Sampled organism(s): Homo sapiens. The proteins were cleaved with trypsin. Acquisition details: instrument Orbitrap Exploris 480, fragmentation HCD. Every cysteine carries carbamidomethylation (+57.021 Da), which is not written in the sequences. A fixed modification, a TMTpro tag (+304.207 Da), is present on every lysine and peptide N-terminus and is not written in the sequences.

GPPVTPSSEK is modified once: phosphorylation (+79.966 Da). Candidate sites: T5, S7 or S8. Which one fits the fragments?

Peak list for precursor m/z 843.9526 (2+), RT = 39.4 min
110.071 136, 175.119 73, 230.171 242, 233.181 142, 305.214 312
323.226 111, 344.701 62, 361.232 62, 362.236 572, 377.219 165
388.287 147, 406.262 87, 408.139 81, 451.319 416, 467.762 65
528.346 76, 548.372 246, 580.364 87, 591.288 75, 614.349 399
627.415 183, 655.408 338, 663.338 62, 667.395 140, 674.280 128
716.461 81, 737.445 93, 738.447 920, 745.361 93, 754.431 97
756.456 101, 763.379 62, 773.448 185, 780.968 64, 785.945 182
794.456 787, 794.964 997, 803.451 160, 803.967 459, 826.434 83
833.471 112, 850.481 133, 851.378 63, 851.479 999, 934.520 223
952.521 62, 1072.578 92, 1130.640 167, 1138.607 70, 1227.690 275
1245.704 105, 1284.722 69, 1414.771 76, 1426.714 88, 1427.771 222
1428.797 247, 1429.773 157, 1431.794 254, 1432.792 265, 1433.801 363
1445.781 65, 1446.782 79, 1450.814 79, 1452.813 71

With the modification on T5 there is a fit to y4 at 754.431 and y5 at 851.479; with it on S7 there is not. Localization to T5 is in line with y3 at 667.395, y4 at 754.431 and y5 at 851.479; localization to S8 is not. T5 bears the modification, and the peptide is GPPVT[+79.9663]PSSEK.

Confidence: very high, 99%
Identified fragments: y1 +K 451.32, y2 +E 580.36, y3 +S 667.40, y4 +S 754.43, y5 +P 851.48, y9(2+) 663.34, b1 +G 362.24, b4 +PPV 655.41, y5-H2O 833.47, y6-H3PO4 934.52, y6-H3PO4(2+) 467.76, y8-H3PO4 1130.64, y9-H3PO4 1227.69, y9-H3PO4(2+) 614.35, b5-H3PO4 738.45, b9-H3PO4 1138.61, a3 528.35, a4 627.42, precursor-H3PO4(2+) 794.96, cleaved tag 305.21